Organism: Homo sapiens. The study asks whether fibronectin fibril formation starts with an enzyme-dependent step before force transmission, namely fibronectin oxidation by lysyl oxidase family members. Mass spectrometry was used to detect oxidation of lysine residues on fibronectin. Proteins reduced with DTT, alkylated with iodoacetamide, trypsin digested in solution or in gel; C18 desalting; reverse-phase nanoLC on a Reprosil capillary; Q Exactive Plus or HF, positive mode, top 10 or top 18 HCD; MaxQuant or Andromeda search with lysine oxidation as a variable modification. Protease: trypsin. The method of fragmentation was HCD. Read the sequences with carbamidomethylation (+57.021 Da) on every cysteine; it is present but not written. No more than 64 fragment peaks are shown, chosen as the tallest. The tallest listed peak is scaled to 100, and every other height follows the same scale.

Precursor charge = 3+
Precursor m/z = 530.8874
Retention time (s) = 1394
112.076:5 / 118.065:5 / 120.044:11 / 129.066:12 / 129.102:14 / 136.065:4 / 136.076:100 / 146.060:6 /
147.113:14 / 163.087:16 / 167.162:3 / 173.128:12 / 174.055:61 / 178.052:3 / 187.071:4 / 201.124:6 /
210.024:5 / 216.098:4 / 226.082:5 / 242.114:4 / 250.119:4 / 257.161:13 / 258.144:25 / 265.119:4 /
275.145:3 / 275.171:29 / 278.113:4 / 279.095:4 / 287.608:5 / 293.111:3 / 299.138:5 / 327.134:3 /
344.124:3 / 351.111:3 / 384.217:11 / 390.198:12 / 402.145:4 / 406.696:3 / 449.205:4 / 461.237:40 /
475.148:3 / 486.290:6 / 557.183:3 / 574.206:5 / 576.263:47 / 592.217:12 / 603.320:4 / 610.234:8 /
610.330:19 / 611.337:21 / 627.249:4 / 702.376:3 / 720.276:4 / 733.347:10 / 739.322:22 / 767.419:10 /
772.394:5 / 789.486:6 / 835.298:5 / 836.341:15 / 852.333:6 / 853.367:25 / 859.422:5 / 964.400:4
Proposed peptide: W(kyn)CGTTQNYDADQK - 90%
Modified residues: oxidation to kynurenine on W1
Mass error: -0.8 ppm
Explained intensity: 59%
Bond coverage: 9 of 12
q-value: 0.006
Species: Homo sapiens
Neutral mass: 1589.640 Da
Order taken from the database: W1-C2, G3-T5
Annotated peaks: 147.113 (y(1)) | 275.171 (y(2)) | 390.198 (y(3)) | 461.237 (y(4)) | 576.263 (y(5)) | 739.322 (y(6)) | 853.367 (y(7)) | 351.111 (b(2)) | 610.234 (b(5)) | 852.333 (b(7)) | 129.102 (y(1)-18) | 257.161 (y(2)-18) | 258.144 (y(2)-17) | 836.341 (y(7)-17) | 964.400 (y(8)-17) | 592.217 (b(5)-18) | 720.276 (b(6)-18) | 835.298 (b(7)-17) | 163.087 (a(1)) | 187.071 (internal DA) | 250.119 (internal NY-28) | 278.113 (internal NY) | 279.095 (internal YD) | 136.076 (Y immonium)